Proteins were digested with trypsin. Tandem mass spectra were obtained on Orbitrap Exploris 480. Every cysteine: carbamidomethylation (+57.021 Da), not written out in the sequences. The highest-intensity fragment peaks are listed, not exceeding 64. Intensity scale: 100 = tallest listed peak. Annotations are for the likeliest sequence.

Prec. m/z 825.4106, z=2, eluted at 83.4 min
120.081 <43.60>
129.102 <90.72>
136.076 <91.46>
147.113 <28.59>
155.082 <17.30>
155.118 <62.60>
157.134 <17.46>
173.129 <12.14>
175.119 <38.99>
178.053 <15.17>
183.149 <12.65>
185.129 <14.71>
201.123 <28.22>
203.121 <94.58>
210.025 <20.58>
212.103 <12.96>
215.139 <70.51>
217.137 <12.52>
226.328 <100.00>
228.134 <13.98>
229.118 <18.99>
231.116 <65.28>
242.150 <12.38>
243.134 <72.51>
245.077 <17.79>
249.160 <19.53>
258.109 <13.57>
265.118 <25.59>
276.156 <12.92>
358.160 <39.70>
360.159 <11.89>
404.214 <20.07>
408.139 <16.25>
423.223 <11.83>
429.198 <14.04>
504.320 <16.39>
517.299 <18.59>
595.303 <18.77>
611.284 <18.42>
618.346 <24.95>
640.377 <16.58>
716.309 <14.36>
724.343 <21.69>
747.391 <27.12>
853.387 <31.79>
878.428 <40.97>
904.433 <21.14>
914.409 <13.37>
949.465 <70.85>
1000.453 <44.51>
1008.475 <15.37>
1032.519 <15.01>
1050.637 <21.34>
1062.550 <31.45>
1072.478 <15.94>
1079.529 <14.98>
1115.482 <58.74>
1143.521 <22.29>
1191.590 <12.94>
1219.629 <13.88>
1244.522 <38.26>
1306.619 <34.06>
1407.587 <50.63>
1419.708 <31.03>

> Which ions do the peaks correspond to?
147.113 = y1+; 276.156 = y2+; 404.214 = y3+; 517.299 = y4+; 618.346 = y5+; 747.391 = y6+; 878.428 = y7+; 949.465 = y8+; 1062.550 = y9+; 1191.590 = y10+; 1306.619 = y11+; 1419.708 = y12+; 231.116 = b2+; 129.102 = y1-H2O+; 203.121 = a2+; 358.160 = LDE internal; 360.159 = MLD internal; 429.198 = DELA internal

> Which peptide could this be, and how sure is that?
VMLDELAMETLQEK [confident]
Probable second peptide in the scan: IEYEDFEECFLR, 2+, precursor 825.36. Ions: 175.119 = y1+; 243.134 = b2+; 595.303 = y4+; 724.343 = y5+; 853.387 = y6+; 1000.453 = y7+; 1115.482 = y8+; 1244.522 = y9+; 1407.587 = y10+